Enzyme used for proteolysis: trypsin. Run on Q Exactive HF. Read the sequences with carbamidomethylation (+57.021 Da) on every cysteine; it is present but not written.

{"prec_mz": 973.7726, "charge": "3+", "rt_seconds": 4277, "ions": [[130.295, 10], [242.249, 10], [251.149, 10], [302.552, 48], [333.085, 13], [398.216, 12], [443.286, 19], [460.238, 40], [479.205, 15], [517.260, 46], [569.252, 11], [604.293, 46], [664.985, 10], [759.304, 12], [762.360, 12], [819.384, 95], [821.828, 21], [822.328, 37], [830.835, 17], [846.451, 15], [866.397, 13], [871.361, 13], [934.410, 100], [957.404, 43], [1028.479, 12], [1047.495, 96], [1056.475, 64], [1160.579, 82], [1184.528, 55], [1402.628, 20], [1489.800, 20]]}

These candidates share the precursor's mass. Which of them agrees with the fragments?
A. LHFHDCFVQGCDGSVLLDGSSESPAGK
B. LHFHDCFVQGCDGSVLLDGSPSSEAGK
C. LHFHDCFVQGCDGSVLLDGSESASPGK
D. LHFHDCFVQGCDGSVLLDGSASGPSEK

Chosen: D (LHFHDCFVQGCDGSVLLDGSASGPSEK). Totals of matched b and y ions: 12 for A, 12 for B, 12 for C and 15 for D.

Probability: 99%
Matched peaks: 251.149 [b2]; 333.085 [GCD internal]; 398.216 [b3]; 460.238 [y4]; 479.205 [b7++]; 517.260 [y5]; 604.293 [y6]; 762.360 [y8]; 819.384 [y9]; 821.828 [b14-H2O++]; 822.328 [b14-NH3++]; 830.835 [b14++]; 871.361 [b15-H2O++]; 934.410 [y10]; 957.404 [b7]; 1028.479 [a8]; 1047.495 [y11]; 1056.475 [b8]; 1160.579 [y12]; 1184.528 [b9]